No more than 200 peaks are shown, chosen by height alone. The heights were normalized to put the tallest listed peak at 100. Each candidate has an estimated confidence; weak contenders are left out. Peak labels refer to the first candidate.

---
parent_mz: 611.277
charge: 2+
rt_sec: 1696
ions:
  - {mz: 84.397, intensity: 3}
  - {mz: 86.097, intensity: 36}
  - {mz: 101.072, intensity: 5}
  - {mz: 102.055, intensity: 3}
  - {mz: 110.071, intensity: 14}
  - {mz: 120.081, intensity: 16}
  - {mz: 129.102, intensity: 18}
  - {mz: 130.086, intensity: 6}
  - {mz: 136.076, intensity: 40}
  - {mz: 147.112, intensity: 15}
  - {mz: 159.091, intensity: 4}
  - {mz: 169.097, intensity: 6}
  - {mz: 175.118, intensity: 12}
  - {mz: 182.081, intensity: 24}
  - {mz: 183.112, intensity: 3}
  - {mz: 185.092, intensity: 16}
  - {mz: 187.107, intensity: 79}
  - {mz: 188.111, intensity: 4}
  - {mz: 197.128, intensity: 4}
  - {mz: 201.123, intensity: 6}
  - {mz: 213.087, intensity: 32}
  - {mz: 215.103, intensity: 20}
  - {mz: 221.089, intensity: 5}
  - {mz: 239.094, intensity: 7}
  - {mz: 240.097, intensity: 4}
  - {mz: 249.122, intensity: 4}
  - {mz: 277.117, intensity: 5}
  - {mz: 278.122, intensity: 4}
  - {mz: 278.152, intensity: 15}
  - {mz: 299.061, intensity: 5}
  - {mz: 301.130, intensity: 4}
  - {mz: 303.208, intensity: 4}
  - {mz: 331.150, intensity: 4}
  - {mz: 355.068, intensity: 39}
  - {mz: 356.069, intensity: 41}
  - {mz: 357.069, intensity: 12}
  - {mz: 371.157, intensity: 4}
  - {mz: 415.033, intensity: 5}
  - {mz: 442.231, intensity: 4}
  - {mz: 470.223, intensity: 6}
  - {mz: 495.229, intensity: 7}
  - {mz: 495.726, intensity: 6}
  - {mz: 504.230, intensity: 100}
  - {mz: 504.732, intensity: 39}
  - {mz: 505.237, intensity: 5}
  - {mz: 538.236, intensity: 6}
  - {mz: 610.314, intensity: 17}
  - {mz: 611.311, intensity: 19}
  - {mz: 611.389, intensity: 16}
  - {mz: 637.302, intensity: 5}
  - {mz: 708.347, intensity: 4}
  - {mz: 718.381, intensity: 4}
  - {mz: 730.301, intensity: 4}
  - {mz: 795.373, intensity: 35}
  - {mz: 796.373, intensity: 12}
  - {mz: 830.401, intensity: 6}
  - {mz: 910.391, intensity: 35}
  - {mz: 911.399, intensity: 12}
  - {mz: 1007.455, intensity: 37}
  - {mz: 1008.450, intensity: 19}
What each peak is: y1 at 147.112, y2 at 278.152, y4 at 538.236, y5 at 637.302, y6 at 708.347, y7 at 795.373, y8 at 910.391, y9 at 1007.455, y9^2 at 504.230, b2 at 215.103, y1-H2O at 129.102, y1-NH3 at 130.086, y9-H2O^2 at 495.229, a2 at 187.107, int(PD-CO) at 185.092, int(VP) at 197.128, int(PD) at 213.087, int(PDSA) at 371.157, int(PDSAV) at 470.223, E immonium at 102.055, a2 M+1 at 188.111, y9-H2O^2 M+1 at 495.726, y9^2 M+1 at 504.732, y9^2 M+2 at 505.237, y7 M+1 at 796.373, y8 M+1 at 911.399, y9 M+1 at 1008.450
Likeliest peptide: DVPDSAVMEMK
Confidence: 0.99
Runners-up: -
PTMs: none | Chemical formula: C50H84N12O19S2 | Monoisotopic mass: 1220.5417 Da | Intensity explained: 59% | Bonds covered: 8 of 10 | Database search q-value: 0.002 | Residues whose order the peaks leave open: D1-V2, M8-E9

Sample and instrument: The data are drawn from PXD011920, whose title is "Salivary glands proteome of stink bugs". Digest: trypsin. The experiment used Q Exactive Plus as its mass spectrometer.